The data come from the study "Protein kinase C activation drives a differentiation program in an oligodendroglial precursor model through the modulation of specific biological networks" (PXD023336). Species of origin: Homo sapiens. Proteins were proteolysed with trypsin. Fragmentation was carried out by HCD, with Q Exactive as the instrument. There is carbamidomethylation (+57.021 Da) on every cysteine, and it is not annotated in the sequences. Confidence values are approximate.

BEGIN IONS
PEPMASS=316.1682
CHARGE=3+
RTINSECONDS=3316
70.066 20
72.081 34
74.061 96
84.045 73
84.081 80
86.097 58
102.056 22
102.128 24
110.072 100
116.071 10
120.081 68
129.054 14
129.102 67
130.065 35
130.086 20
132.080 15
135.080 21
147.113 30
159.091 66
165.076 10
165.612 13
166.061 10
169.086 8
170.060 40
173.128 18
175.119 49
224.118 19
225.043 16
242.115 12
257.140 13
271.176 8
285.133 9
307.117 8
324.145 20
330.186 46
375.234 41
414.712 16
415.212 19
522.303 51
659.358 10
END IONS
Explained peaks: 175.119 is y1 +R | 375.234 is y3 +SI | 522.303 is y4 +F | 659.358 is y5 +H | 330.186 is y5²⁺ | 271.176 is y2-NH3 | 414.712 is y6-NH3²⁺ | 74.061 is a1 | 257.140 is internal HF-CO | 285.133 is internal HF | 324.145 is internal WH | 86.097 is L/I immonium | 110.072 is H immonium | 120.081 is F immonium | 159.091 is W immonium
Leading candidate: TWHFSIR
Reliability: high, 99%
Elemental formula: C45H63N13O10 | Theoretical neutral mass: 945.4821 Da | Share of listed intensity explained: 50% | Bonds covered: 4 of 6 | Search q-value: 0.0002 | Protein match: LIM domain-binding protein 1 (LDB1, Q86U70) | Position in protein: 196-202 | Measured neutral mass: 945.483 Da